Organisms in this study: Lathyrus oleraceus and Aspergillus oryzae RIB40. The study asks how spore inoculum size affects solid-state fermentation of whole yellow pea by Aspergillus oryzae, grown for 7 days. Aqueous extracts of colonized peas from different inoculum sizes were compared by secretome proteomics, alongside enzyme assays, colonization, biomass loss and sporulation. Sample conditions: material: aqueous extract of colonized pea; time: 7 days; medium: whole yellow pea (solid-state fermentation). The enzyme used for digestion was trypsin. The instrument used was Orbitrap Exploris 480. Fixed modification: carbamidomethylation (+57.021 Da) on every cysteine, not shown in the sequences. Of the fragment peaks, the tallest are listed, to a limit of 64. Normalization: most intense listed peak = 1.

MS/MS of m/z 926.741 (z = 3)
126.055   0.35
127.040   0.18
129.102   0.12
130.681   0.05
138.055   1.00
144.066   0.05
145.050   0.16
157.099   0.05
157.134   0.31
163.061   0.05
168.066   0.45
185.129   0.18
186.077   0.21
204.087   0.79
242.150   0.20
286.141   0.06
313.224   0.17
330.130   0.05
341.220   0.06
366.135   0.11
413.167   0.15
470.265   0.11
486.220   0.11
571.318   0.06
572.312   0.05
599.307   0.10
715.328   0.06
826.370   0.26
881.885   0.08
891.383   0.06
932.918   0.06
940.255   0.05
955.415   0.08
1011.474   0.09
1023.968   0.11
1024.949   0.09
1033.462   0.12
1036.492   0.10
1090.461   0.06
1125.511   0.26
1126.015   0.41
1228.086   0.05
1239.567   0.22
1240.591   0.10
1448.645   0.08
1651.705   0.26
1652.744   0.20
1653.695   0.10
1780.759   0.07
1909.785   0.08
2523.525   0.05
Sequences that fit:
#1 AIGVEEPEADPTYYHNN[+730.2644]K picked at isotope +1: highly likely
Elemental formula: C118H177N25O52
Theoretical neutral mass: 2776.1974 Da
Explained intensity: 62%
Bond coverage: 6 of 17
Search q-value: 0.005
Protein's organism: Aspergillus oryzae
Assignments: 129.10 = y1-H2O+ | 138.06 = HexNAc fragment oxonium | 144.07 = HexNAc fragment oxonium | 157.10 = int(GV) | 157.13 = a2+ | 168.07 = HexNAc-2H2O oxonium | 185.13 = b2+ | 186.08 = HexNAc-H2O oxonium | 204.09 = HexNAc oxonium | 242.15 = b3+ | 286.14 = int(GVE) | 313.22 = a4+ | 341.22 = b4+ | 366.14 = HexHexNAc oxonium | 413.17 = int(PEAD) | 470.27 = b5+ | 599.31 = b6+ | 1011.47 = b10+ | 1023.97 = Y0++ | 1036.49 = y8+ | 1125.51 = Y1++ | 1126.02 = Y1++ isotope | 1448.65 = y12+